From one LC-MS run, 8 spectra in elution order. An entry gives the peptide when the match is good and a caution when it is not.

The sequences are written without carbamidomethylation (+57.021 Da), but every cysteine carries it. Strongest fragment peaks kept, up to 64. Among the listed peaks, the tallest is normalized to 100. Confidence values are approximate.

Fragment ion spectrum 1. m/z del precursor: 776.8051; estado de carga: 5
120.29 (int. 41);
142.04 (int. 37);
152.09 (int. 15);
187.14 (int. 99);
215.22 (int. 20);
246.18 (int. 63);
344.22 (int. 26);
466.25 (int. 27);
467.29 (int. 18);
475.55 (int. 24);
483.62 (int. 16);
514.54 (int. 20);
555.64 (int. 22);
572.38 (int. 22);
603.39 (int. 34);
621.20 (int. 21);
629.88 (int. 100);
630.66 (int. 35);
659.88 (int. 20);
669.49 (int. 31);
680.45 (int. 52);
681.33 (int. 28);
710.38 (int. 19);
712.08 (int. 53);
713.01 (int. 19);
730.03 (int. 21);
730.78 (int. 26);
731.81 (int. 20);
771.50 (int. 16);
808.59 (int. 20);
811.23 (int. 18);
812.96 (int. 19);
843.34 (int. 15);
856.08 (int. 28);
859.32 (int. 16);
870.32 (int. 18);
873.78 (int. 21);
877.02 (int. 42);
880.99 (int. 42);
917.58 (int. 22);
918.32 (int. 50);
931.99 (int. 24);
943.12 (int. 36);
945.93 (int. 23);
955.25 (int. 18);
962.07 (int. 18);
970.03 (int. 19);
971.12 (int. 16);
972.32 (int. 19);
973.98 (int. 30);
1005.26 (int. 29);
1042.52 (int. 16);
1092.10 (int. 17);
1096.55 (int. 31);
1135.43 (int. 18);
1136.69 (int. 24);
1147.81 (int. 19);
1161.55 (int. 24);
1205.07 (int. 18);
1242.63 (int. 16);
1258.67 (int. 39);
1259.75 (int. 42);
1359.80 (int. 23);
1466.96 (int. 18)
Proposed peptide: LTFVN[+0.9840]GHLVASLSDLDRVPEGVTVTPLNEAMGKGDAR [65%] or anything else [35%]
Fragment assignments: 120.29 [imm F] | 187.14 [a2] | 215.22 [b2] | 246.18 [y2] | 344.22 [b3-H2O or y3-NH3] | 603.39 [y6] | 629.88 [y12^2+] | 680.45 [y13^2+] | 730.03 [y14^2+] | 970.03 [b18^2+] | 1147.81 [y22-H2O^2+] | 1161.55 [y11] | 1258.67 [y12] | 1359.80 [y13]

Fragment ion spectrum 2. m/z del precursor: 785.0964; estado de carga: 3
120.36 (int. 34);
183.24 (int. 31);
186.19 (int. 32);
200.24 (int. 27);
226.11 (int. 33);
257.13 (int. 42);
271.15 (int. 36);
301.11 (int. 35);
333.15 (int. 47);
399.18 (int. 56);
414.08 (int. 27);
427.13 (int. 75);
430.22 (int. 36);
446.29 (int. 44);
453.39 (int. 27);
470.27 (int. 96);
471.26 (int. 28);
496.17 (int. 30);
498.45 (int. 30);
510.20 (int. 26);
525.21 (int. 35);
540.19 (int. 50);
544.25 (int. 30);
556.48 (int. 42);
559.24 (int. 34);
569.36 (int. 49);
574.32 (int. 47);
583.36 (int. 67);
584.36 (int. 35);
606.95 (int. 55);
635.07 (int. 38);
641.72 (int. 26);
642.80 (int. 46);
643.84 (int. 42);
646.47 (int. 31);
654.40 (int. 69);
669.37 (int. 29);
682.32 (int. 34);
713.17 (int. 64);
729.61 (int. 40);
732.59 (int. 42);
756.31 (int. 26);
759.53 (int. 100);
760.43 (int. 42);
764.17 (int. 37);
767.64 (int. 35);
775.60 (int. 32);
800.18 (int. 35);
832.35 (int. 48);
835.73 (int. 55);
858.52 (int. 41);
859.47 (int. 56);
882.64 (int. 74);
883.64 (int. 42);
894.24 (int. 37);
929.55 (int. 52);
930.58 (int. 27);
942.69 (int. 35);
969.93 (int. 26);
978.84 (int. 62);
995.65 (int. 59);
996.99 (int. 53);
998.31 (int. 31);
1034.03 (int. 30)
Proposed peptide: [+43.0058]-VQQAVDAGKLDANAAVTVEALVK [90%]
Matched intensity: 31%
Organism: Methylorubrum extorquens
Fragment assignments: 200.24 [b3^2+] | 271.15 [b2] | 399.18 [b3] | 430.22 [y4] | 470.27 [b4] | 471.26 [b4 iso1] | 559.24 [y5] | 569.36 [b5] | 713.17 [b14^2+] | 759.53 [y7] | 760.43 [y7 iso1] | 800.18 [y16^2+] | 835.73 [y17^2+] | 858.52 [y8] | 929.55 [y9] | 930.58 [y9 iso1] | 942.69 [y19^2+] | 998.31 [b20^2+]

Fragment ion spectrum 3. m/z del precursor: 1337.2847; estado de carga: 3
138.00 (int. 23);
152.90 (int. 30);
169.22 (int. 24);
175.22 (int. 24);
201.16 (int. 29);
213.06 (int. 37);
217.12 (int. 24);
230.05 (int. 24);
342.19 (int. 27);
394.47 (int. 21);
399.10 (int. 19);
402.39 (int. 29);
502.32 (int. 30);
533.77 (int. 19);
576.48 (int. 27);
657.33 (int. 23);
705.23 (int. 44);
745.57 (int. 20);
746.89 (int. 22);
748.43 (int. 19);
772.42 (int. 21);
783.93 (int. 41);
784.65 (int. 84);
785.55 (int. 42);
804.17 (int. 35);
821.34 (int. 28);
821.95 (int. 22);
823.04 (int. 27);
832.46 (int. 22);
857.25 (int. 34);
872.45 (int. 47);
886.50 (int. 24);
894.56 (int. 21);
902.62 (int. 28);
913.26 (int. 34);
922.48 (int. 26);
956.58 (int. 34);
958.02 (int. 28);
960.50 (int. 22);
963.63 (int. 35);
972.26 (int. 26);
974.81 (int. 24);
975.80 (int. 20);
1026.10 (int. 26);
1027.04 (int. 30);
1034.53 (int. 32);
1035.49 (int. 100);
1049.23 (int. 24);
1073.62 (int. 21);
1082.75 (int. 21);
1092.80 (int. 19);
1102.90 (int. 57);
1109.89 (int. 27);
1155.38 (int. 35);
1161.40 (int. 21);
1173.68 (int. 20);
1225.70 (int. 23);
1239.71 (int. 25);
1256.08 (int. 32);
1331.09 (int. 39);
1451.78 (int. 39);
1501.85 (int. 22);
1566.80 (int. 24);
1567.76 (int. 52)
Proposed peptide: AESYLQDRFGAGLDTFAVPDAAFPENTGTFEDVACRA isolated at M+1 [60%] or anything else [40%]
Fragment assignments: 201.16 [b2] | 576.48 [y5] | 705.23 [b13^2+] | 783.93 [y14^2+] | 886.50 [b16^2+] | 963.63 [b8] | 1034.53 [y19^2+] | 1331.09 [precursor-H2O^3+] | 1566.80 [y14]

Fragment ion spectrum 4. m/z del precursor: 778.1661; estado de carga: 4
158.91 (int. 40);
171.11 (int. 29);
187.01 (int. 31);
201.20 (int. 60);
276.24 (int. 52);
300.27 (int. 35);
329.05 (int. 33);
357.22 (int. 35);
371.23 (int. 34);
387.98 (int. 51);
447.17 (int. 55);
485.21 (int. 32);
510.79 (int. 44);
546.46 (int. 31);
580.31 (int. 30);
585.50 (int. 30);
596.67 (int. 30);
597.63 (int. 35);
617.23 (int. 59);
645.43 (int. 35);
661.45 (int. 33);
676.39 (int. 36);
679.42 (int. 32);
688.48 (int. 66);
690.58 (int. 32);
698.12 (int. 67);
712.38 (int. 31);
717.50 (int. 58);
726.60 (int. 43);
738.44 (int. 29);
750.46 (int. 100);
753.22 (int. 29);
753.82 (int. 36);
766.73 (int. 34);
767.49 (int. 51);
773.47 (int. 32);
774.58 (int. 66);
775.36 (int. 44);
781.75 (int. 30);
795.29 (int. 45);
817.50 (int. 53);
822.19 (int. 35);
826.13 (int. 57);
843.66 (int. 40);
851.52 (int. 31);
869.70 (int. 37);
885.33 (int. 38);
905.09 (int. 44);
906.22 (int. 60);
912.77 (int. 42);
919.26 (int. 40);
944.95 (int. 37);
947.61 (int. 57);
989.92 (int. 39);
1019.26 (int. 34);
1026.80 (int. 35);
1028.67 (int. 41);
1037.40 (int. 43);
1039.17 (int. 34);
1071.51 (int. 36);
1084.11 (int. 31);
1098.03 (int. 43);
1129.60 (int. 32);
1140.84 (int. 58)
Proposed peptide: QVGSLIVQVLDGIAEKGDGGDAAVEAAVK[+43.0058]EK [35%] or anything else [65%]
Fragment assignments: 276.24 [y2] | 447.17 [y3] | 485.21 [b5] | 546.46 [y4] | 580.31 [b6-H2O] | 596.67 [y18^3+] | 617.23 [y5] | 688.48 [y6] | 753.22 [b15-H2O^2+] | 817.50 [y7] | 826.13 [b16^2+] | 1026.80 [b21^2+] | 1037.40 [y21^2+ or b10] | 1098.03 [b23^2+]

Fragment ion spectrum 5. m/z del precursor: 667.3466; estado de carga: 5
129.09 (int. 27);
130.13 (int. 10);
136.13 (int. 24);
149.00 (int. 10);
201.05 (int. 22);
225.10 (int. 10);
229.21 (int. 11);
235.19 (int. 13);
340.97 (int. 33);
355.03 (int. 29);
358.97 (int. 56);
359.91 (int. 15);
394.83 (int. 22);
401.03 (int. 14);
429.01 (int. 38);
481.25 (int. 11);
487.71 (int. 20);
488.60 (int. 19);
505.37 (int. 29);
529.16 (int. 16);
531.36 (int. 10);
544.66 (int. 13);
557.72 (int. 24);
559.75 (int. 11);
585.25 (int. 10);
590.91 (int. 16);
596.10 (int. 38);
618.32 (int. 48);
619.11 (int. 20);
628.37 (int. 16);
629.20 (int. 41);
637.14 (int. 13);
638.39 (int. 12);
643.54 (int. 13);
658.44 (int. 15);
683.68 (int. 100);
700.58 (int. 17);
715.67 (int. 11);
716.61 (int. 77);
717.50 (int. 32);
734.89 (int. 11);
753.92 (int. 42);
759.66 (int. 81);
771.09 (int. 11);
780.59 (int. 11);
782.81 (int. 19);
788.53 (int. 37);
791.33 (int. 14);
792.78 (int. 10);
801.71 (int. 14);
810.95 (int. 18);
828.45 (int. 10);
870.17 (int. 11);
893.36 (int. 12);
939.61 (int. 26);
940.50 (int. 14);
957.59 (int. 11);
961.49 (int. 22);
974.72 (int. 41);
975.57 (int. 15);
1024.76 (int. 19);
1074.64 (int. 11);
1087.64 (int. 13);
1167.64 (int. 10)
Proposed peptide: unassigned

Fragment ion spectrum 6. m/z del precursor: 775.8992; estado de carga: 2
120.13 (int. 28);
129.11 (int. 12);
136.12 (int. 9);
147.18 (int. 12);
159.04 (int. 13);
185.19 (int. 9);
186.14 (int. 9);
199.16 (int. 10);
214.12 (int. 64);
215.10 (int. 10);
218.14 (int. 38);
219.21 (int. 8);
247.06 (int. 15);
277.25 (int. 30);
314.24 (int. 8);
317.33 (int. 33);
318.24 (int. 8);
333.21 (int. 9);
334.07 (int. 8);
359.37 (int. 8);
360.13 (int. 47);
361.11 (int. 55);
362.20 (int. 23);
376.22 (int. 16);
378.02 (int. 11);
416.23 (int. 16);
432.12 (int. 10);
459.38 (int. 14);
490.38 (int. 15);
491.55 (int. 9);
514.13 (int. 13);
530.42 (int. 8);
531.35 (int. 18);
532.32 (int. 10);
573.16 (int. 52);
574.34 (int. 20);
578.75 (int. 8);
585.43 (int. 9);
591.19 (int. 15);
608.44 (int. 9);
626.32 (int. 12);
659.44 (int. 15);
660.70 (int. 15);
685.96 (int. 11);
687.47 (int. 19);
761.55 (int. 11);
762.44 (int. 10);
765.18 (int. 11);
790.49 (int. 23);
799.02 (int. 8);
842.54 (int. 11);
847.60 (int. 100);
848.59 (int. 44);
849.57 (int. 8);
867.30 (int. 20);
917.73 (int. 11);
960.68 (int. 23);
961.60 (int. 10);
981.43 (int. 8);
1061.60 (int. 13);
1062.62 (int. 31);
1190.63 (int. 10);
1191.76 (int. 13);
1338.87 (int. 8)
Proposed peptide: [+43.0058]-AVFETLGMQDVVAK [90%]
Matched intensity: 55%
Organism: Methylorubrum extorquens
Fragment assignments: 120.13 [imm F] | 129.11 [y1-H2O] | 147.18 [y1] | 186.14 [a2] | 214.12 [b2] | 218.14 [y2] | 317.33 [y3] | 333.21 [a3] | 361.11 [b3] | 416.23 [y4] | 490.38 [b4] | 531.35 [y5] | 573.16 [b5-H2O] | 574.34 [b5-H2O iso1] | 591.19 [b5] | 659.44 [y6] | 761.55 [b7] | 790.49 [y7] | 847.60 [y8] | 848.59 [y8 iso1] | 960.68 [y9] | 961.60 [y9 iso1] | 1061.60 [y10] | 1190.63 [y11]

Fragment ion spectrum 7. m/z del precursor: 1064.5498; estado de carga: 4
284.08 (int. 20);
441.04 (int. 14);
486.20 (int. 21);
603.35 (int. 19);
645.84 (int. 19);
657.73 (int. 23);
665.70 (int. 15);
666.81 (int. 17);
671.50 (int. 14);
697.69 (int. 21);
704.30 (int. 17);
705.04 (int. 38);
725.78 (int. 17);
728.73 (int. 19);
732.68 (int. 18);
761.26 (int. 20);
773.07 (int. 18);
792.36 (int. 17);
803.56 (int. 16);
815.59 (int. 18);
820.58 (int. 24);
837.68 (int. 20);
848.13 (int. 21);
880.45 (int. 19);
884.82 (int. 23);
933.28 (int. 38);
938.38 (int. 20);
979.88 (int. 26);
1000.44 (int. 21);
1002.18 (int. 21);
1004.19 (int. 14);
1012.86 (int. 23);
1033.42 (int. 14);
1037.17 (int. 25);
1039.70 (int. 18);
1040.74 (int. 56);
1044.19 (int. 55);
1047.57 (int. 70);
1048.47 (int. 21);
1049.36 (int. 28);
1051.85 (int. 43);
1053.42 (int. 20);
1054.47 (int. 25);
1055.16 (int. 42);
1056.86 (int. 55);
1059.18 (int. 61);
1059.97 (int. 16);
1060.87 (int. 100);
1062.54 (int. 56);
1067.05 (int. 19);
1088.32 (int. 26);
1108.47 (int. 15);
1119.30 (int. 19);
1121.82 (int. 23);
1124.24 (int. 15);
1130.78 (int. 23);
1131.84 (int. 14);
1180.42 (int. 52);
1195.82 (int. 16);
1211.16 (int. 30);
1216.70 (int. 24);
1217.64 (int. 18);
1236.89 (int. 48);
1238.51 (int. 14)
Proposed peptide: not identified

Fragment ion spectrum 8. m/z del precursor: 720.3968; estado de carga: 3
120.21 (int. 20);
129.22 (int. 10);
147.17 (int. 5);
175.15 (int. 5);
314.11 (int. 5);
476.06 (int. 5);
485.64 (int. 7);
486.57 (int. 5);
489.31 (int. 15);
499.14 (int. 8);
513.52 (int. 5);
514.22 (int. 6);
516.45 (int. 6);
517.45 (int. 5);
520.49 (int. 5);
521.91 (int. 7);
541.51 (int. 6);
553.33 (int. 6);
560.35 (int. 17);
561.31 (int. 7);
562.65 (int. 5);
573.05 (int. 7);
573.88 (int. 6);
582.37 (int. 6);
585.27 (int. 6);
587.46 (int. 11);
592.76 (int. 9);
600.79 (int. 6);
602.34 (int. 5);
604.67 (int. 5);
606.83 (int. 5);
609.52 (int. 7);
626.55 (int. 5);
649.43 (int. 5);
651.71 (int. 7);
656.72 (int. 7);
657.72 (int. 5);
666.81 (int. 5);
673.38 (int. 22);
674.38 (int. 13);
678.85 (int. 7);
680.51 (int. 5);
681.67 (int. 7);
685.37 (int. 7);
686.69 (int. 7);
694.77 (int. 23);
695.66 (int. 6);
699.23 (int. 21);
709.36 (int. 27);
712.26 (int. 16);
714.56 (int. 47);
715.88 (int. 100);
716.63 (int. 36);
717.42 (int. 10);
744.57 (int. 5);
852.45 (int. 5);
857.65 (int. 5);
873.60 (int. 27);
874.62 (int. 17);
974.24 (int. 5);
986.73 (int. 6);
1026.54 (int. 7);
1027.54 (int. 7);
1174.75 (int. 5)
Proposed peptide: K[+43.0058]LAQAELDNFISILAGEGVK [20%] or [+43.0058]-KLAQAELDNFISILAGEGVK [5%] or anything else [75%]
Fragment assignments (first sequence): 120.21 [imm F] | 129.22 [y1-H2O] | 147.17 [y1] | 489.31 [y5] | 560.35 [y6] | 561.31 [y6 iso1] | 587.46 [b10^2+] | 673.38 [y7] | 714.56 [precursor-H2O^3+] | 873.60 [y9] | 874.62 [y9 iso1] | 986.73 [y10] | 1026.54 [b9]

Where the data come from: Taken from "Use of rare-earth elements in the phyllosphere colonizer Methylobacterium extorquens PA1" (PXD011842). Material from Methylorubrum extorquens PA1 was analysed. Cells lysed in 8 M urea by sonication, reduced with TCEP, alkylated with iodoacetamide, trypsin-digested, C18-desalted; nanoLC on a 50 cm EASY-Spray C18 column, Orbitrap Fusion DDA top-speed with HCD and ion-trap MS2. Experimental condition: strain: PA1; material: bacterial cells. Protein digestion was performed with trypsin. Measured on Orbitrap Fusion (HCD). Low-resolution MS/MS; allow 0.5 m/z on fragment masses.